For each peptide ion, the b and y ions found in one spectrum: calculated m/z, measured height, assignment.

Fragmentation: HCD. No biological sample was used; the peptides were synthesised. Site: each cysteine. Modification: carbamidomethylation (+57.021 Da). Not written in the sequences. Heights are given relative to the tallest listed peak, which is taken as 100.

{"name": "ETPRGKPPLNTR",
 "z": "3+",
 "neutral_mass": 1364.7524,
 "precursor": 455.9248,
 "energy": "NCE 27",
 "ions": [[349.203, 100, "y6(2+)"], [600.346, 85, "y5"], [568.338, 59, "y10(2+)"], [669.368, 59, "b6"], [697.399, 32, "y6"], [383.714, 18, "b7(2+)"], [390.210, 15, "y3"], [503.294, 15, "y4"], [413.251, 12, "y7(2+)"], [231.098, 9, "b2"], [300.677, 9, "y5(2+)"], [175.119, 6, "y1"], [488.782, 6, "b9(2+)"], [618.862, 6, "y11(2+)"]]}

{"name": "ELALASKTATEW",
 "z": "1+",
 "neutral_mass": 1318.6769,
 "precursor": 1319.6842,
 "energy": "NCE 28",
 "ions": [[814.467, 100, "b8"], [885.504, 66, "b9"], [1115.594, 63, "b11"], [314.171, 62, "b3"], [822.399, 62, "y7"], [498.292, 50, "b5"], [735.367, 49, "y6"], [986.552, 48, "b10"], [427.255, 37, "b4"], [585.324, 33, "b6"], [893.436, 32, "y8"], [713.419, 28, "b7"], [1006.520, 18, "y9"], [1077.557, 15, "y10"], [243.134, 10, "b2"], [1190.642, 4, "y11"], [607.272, 3, "y5"], [205.097, 1, "y1"], [334.140, 1, "y2"]]}

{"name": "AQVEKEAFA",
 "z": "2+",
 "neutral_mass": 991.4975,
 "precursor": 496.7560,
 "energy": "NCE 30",
 "ions": [[200.103, 100, "b2"], [793.409, 66, "y7"], [756.389, 32, "b7"], [694.341, 30, "y6"], [237.123, 23, "y2"], [452.232, 19, "b8(2+)"], [565.298, 17, "y5"], [299.171, 10, "b3"], [685.352, 6, "b6"], [903.457, 5, "b8"], [378.698, 4, "b7(2+)"], [428.214, 4, "b4"], [437.203, 3, "y4"], [343.179, 2, "b6(2+)"], [556.309, 2, "b5"], [397.208, 1, "y7(2+)"], [461.237, 1, "y8(2+)"]]}

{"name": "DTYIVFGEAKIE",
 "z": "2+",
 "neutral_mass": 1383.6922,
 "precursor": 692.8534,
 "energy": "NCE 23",
 "ions": [[793.409, 100, "y7"], [493.229, 84, "b4"], [892.477, 79, "y8"], [646.341, 74, "y6"], [380.145, 63, "b3"], [592.298, 54, "b5"], [261.145, 44, "y2"], [148.060, 34, "y1"], [1005.562, 21, "y9"], [739.366, 19, "b6"], [996.467, 18, "b9"], [389.239, 16, "y3"], [460.277, 15, "y4"], [1237.646, 15, "b11"], [584.816, 11, "y10(2+)"], [1124.562, 11, "b10"], [589.319, 10, "y5"], [925.430, 10, "b8"], [217.082, 9, "b2"], [397.208, 9, "y7(2+)"], [562.785, 8, "b10(2+)"], [796.388, 5, "b7"], [1168.625, 5, "y10"], [503.284, 2, "y9(2+)"], [446.742, 1, "y8(2+)"]]}

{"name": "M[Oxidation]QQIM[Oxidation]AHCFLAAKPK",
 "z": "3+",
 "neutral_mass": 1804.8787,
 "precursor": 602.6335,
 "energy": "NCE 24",
 "ions": [[765.900, 100, "y13(2+)"], [701.870, 88, "y12(2+)"], [276.101, 45, "b2"], [645.328, 40, "y11(2+)"], [244.166, 38, "y2"], [514.335, 24, "y5"], [404.160, 21, "b3"], [571.811, 19, "y10(2+)"], [829.929, 17, "y14(2+)"], [627.419, 14, "y6"], [147.113, 12, "y1"], [516.707, 12, "b8(2+)"], [517.244, 12, "b4"], [590.241, 12, "b9(2+)"], [646.783, 12, "b10(2+)"], [934.518, 12, "y8"], [774.487, 10, "y7"], [436.691, 7, "b7(2+)"], [443.298, 7, "y4"], [536.292, 7, "y9(2+)"], [682.301, 7, "b11(2+)"], [717.820, 7, "b12(2+)"], [781.867, 7, "b13(2+)"], [467.763, 5, "y8(2+)"], [664.279, 5, "b5"], [372.261, 2, "y3"]]}

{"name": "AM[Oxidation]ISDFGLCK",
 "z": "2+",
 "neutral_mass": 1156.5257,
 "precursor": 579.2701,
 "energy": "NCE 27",
 "ions": [[939.460, 100, "y8"], [826.376, 79, "y7"], [219.080, 74, "b2"], [307.143, 30, "y2"], [624.317, 23, "y5"], [739.344, 19, "y6"], [147.113, 18, "y1"], [332.164, 17, "b3"], [477.249, 15, "y4"], [543.752, 12, "y9(2+)"], [420.228, 5, "y3"], [419.196, 4, "b4"], [470.234, 3, "y8(2+)"], [738.313, 3, "b7"], [851.397, 3, "b8"], [534.223, 1, "b5"]]}

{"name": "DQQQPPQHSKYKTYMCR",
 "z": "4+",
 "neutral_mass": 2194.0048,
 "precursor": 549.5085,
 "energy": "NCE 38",
 "ions": [[730.301, 100, "y5"], [244.093, 64, "b2"], [565.941, 62, "y13(3+)"], [799.882, 62, "y12(2+)"], [848.408, 62, "y13(2+)"], [175.119, 59, "y1"], [629.253, 57, "y4"], [687.326, 42, "y10(2+)"], [466.190, 36, "y3"], [533.590, 31, "y12(3+)"], [858.396, 31, "y6"], [1021.459, 26, "y7"], [372.151, 18, "b3"], [618.797, 18, "y9(2+)"], [335.150, 13, "y2"], [1236.586, 11, "y9"], [1149.554, 10, "y8"], [575.281, 9, "y8(2+)"], [751.356, 9, "y11(2+)"], [429.702, 8, "y6(2+)"], [511.233, 7, "y7(2+)"], [315.130, 3, "y4(2+)"], [458.553, 3, "y10(3+)"], [501.239, 3, "y11(3+)"]]}

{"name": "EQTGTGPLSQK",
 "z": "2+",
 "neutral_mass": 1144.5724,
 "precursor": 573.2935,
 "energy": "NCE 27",
 "ions": [[888.479, 100, "y9"], [629.362, 88, "y6"], [787.431, 64, "y8"], [362.203, 42, "y3"], [258.108, 31, "b2"], [572.340, 29, "y5"], [730.409, 29, "y7"], [444.743, 16, "y9(2+)"], [147.113, 12, "y1"], [275.171, 11, "y2"], [359.156, 6, "b3"], [475.287, 3, "y4"], [508.772, 3, "y10(2+)"], [365.708, 2, "y7(2+)"], [517.225, 2, "b5"]]}